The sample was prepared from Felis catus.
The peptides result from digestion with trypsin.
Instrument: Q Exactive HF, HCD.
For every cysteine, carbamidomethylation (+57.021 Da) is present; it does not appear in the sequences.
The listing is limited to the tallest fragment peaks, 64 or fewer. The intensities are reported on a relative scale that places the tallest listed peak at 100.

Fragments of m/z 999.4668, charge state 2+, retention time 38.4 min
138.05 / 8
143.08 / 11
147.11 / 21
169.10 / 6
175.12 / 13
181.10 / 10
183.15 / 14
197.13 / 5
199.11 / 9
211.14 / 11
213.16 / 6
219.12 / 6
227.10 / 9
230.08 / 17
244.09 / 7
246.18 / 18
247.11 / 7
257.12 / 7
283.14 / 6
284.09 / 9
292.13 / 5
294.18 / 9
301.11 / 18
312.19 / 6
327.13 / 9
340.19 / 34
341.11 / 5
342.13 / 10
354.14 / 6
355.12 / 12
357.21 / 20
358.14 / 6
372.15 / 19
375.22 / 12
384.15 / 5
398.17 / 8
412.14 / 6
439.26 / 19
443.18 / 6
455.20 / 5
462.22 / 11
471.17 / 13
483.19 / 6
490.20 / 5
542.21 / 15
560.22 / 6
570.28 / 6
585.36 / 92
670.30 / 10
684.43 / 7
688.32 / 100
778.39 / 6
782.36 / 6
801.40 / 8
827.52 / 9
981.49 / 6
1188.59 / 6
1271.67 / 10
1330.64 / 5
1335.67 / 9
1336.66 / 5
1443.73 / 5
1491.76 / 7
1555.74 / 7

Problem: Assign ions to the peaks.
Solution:
147.11 y1 +K
246.18 y2 +V
375.22 y3 +E
585.36 y5 +PI
684.43 y6 +V
1188.59 y10
1335.67 y11 +F
1555.74 y13 +GY
143.08 b2 +AA
257.12 b3 +N
372.15 b4 +D
357.21 y3-H2O
1271.67 y11-CH4SO
1491.76 y13-CH4SO
354.14 b4-H2O
355.12 b4-NH3
483.19 b6-NH3
244.09 int. DAG
292.13 int. AGY
301.11 int. AND
340.19 int. PIE
358.14 int. NNE
439.26 int. VPIE
490.20 int. NEM[Oxidation]V

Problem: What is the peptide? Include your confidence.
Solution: AANDAGYFNNEM[Oxidation]VPIEVK
Posterior probability: 99%

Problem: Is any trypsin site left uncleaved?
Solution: None.